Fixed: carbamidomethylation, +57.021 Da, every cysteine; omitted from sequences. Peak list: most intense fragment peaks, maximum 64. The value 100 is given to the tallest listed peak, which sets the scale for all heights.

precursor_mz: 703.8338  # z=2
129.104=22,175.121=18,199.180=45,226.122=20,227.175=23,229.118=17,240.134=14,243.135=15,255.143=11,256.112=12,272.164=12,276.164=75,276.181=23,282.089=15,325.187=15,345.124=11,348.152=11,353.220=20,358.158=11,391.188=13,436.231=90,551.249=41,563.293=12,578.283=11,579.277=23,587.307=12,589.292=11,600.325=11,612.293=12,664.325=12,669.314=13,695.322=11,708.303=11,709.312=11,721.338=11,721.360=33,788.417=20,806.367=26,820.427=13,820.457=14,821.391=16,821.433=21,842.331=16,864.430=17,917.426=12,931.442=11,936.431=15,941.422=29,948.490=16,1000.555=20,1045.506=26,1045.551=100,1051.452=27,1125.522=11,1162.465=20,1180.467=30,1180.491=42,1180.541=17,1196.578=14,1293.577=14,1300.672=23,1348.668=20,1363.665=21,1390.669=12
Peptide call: LLEDDLESTDTR (high)
PTMs: none; Precursor error: -3.0 ppm; Cleavages seen: 10 of 11
Peak identities: 175.121 is y1; 199.180 is a2; 227.175 is b2; 276.164 is y2; 358.158 is internal-LED; 391.188 is y3; 579.277 is y5; 695.322 is precursor-17^2; 708.303 is y6; 821.391 is y7; 936.431 is y8; 1051.452 is y9; 1162.465 is y10-18; 1180.491 is y10; 1293.577 is y11

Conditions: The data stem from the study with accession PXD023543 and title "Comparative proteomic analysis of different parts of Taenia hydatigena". This sample is of Taenia hydatigena origin. The digesting enzyme was trypsin. Mass spectrometer: TripleTOF 5600.